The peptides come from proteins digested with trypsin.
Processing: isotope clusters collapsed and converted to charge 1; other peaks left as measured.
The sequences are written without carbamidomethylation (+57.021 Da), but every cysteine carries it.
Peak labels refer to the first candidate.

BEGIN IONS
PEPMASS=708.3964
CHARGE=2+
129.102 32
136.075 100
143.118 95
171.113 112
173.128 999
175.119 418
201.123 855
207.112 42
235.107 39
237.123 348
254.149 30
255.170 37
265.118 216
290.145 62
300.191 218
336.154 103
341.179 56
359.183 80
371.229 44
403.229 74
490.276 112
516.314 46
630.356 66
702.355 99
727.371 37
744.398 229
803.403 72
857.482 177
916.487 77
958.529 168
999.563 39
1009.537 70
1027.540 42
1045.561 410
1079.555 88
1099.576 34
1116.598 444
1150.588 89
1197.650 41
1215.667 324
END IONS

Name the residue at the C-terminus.
That is arginine (R).

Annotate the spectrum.
143.118 internal VA-28; 171.113 internal VA; 173.128 a2; 175.119 y1; 201.123 b2; 290.145 y2; 300.191 b3; 371.229 b4; 403.229 y3; 516.314 y4; 630.356 y5; 727.371 y6-17; 744.398 y6; 857.482 y7; 958.529 y8; 1045.561 y9; 1099.576 y10-17; 1116.598 y10; 1197.650 y11-18; 1215.667 y11

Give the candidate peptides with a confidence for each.
TVVASTLNNLLDR
Confidence in the match: almost certain

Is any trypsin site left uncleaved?
Missed sites: 0.